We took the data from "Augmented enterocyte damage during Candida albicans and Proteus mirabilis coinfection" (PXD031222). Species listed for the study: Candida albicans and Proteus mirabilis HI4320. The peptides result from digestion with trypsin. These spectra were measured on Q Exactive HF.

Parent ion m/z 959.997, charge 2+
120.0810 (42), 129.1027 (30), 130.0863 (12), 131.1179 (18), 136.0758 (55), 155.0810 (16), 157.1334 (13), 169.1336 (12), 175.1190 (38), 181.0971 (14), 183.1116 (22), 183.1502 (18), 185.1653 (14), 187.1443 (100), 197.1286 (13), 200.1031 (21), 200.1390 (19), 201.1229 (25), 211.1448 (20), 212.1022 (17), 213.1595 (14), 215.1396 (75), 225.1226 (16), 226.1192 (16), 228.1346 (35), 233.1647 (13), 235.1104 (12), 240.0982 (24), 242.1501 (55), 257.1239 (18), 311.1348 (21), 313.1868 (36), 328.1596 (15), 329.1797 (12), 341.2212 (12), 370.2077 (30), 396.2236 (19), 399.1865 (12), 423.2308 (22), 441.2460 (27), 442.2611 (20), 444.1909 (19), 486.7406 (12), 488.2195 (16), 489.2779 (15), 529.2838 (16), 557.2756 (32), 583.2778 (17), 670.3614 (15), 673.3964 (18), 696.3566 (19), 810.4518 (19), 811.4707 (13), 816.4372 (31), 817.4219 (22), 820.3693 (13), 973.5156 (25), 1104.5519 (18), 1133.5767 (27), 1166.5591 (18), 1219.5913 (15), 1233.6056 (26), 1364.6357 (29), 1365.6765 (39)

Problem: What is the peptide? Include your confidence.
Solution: TIINIMEMYHALQVSR
ID confidence: almost certain, 99%
Other candidates: none

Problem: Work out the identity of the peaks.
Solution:
ion	m/z
y1	175.1190
y4	489.2779
y6	673.3964
y7	810.4518
y8	973.5156
y9	1104.5519
y10	1233.6056
y11	1364.6357
b2	215.1396
b4	442.2611
b2-H2O	197.1286
a2	187.1443
int. ALQ	313.1868
imm(Y)	136.0758